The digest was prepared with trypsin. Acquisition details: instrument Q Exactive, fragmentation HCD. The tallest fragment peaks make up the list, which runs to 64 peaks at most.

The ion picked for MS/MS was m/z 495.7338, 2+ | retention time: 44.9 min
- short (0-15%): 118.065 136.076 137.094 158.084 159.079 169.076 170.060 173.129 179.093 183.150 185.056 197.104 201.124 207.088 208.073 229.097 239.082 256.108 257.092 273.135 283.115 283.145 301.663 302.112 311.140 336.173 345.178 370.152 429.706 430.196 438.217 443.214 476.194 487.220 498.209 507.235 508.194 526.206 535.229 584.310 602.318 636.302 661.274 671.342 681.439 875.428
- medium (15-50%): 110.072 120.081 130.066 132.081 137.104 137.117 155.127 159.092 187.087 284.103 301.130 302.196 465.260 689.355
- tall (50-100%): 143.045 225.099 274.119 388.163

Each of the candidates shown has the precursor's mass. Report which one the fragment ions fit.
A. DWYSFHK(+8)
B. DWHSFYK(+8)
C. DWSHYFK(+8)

C: DWSHYFK(+8).

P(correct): 99%
Matched peaks:
ion	m/z
imm H	110.072
imm F	120.081
imm Y	136.076
y1-H2O	137.117
y1	155.127
imm W	159.092
int SH-CO	197.104
int SH-H2O	207.088
int SH	225.099
int HY-CO	273.135
a2	274.119
int YF-CO	283.145
b2-H2O	284.103
int HY	301.130
y4++	301.663
b2	302.112
y2	302.196
int YF	311.140
y5-H2O++	336.173
y5++	345.178
int SHY-H2O	370.152
int SHY	388.163
y6-NH3++	429.706
y6++	438.217
y3	465.260
parent-NH3++	487.220
a4	498.209
b4-H2O	508.194
b4	526.206
int SHYF	535.229
y4-H2O	584.310
y4	602.318
y5-H2O	671.342
y5	689.355
y6	875.428